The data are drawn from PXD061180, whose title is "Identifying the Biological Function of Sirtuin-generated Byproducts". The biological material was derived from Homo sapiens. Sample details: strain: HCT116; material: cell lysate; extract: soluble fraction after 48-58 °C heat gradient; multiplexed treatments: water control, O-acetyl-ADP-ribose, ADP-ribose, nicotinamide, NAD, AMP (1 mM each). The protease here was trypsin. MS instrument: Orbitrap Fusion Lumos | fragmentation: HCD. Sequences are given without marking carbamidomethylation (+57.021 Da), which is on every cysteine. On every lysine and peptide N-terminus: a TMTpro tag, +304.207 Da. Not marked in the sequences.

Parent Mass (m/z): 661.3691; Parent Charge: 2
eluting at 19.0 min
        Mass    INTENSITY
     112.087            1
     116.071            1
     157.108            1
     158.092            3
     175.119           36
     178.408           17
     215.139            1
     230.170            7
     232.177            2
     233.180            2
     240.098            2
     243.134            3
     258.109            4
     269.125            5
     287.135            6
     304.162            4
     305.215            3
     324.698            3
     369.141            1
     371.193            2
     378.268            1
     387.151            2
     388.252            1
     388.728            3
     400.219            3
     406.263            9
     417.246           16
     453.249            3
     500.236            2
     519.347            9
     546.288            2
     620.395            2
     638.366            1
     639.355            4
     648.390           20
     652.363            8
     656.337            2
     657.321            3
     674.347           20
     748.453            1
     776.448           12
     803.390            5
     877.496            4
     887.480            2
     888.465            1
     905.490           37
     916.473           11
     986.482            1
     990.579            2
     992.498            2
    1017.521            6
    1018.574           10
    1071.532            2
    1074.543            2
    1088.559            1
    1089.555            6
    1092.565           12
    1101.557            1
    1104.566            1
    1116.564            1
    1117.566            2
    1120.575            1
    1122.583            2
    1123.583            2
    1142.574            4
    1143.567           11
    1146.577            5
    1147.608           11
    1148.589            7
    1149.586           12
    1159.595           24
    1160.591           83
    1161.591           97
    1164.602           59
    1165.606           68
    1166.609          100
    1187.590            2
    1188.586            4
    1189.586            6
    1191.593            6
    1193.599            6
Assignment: TLEQEIER
Estimated probability: 99%
Theoretical neutral mass: 1320.7210 Da
Matched intensity: 30%
Cleavages seen: 7 of 7
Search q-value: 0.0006
Observed mass: 1320.724 Da
Marked peaks:
imm(R-NH3): 112.09
y1-H2O: 157.11
y1-NH3: 158.09
y1: 175.12
y2-NH3: 287.14
y2: 304.16
whole tag: 305.22
int. EQE-H2O: 369.14
int. LEQ: 371.19
a1: 378.27
int. EQE: 387.15
y3-NH3: 400.22
b1: 406.26
y3: 417.25
int. LEQE: 500.24
b2: 519.35
y4: 546.29
a3: 620.40
b3: 648.39
precursor-H2O++: 652.36
y5-H2O: 656.34
y5-NH3: 657.32
y5: 674.35
a4: 748.45
b4: 776.45
y6: 803.39
a5: 877.50
b5-H2O: 887.48
b5-NH3: 888.47
b5: 905.49
y7: 916.47
a6: 990.58
b6: 1018.57
b7: 1147.61